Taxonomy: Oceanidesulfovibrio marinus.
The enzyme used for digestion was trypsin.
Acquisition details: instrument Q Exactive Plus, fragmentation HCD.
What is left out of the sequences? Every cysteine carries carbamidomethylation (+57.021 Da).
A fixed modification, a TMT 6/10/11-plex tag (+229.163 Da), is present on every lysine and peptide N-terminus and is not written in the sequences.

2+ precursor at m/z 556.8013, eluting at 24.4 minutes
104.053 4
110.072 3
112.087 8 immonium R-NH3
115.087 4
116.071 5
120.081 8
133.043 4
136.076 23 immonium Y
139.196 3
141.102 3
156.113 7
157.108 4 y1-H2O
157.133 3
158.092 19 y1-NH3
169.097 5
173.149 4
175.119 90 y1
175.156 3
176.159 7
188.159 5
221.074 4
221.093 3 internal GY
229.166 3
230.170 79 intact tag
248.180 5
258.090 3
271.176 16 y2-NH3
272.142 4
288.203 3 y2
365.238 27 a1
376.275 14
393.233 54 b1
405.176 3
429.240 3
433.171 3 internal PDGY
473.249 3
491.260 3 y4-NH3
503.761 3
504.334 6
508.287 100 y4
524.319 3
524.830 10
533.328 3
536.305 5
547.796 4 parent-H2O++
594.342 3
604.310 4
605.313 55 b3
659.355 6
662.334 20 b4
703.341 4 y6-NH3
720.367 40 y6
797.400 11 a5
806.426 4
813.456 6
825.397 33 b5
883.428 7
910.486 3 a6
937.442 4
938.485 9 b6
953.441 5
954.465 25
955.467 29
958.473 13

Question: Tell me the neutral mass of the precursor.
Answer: M = (m/z − 1.00728) × 2 = 1111.588 Da.

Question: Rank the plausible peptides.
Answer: YPDGYLR (confidence 98%)

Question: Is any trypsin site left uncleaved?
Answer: No.

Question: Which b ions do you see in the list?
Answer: b1, b3, b4, b5 and b6.

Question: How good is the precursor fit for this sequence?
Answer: The mass error is +1.4 ppm, as the calculated m/z is 556.8005.

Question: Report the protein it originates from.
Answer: SagB/ThcOx family dehydrogenase (E8L03_08870, A0ABX6NFF8), residues 409 to 415; the same sequence is also encoded elsewhere (other genes: 1).